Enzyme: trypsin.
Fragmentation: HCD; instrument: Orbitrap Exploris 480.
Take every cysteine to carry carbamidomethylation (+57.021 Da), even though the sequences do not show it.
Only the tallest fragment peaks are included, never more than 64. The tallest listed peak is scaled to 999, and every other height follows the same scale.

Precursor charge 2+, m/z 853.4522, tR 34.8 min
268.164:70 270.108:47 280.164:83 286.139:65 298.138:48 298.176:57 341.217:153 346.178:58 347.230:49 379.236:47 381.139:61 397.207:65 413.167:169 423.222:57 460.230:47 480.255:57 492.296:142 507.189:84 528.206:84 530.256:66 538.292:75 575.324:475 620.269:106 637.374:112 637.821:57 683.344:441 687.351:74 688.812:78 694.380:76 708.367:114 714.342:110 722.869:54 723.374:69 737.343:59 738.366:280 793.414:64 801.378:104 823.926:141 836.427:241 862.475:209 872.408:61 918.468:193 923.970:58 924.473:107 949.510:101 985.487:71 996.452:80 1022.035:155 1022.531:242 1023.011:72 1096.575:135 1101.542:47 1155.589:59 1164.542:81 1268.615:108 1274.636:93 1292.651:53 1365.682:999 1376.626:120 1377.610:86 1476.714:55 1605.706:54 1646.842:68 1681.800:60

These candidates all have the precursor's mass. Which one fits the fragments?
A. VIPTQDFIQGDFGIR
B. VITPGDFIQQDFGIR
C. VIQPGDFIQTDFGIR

Answer: C, VIQPGDFIQTDFGIR. b and y ions matched: 1 for A, 1 for B and 9 for C.

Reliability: high
Peak assignments: 492.30 -> y(4), 708.37 -> y(6), 836.43 -> y(7), 949.51 -> y(8), 1096.58 -> y(9), 1268.62 -> y(11), 1365.68 -> y(12), 683.34 -> y(12)^2, 341.22 -> b(3), 1476.71 -> y(13)-NH3, 738.37 -> y(13)-H2O^2, 270.11 -> PGD internal